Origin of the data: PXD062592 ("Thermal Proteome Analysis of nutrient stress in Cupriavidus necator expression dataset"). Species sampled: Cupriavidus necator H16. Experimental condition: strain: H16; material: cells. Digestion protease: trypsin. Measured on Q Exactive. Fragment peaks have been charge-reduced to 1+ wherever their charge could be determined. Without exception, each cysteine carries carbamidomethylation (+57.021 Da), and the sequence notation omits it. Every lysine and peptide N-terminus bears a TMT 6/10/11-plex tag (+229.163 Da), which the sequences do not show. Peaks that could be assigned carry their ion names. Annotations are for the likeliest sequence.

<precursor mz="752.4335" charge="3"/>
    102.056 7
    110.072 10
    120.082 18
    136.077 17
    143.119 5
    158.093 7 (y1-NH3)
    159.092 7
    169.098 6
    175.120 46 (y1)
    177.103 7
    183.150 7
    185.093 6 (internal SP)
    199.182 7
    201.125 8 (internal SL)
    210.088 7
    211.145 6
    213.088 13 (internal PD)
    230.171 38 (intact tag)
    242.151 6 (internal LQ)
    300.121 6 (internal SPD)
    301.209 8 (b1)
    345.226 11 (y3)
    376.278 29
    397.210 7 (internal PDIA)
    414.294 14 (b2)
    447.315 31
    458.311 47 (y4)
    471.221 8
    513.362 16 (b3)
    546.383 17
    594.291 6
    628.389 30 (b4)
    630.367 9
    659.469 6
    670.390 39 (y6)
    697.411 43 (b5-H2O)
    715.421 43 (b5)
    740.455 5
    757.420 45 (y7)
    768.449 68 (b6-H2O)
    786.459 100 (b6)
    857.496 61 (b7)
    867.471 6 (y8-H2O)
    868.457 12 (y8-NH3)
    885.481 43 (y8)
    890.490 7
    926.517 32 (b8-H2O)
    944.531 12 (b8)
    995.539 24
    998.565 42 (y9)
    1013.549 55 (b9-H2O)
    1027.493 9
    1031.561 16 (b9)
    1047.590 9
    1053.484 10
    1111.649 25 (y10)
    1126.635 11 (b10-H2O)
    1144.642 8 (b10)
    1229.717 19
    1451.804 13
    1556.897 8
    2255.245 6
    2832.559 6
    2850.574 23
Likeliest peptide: ALVDSAASSLLLQSPDIAVR (confidence 99%)
Modifications: only the fixed ones
Mass error: +2.3 ppm
Share of listed intensity explained: 73%
Taxon: Cupriavidus necator
Stretches of unproven order: P15-D16, A18-V19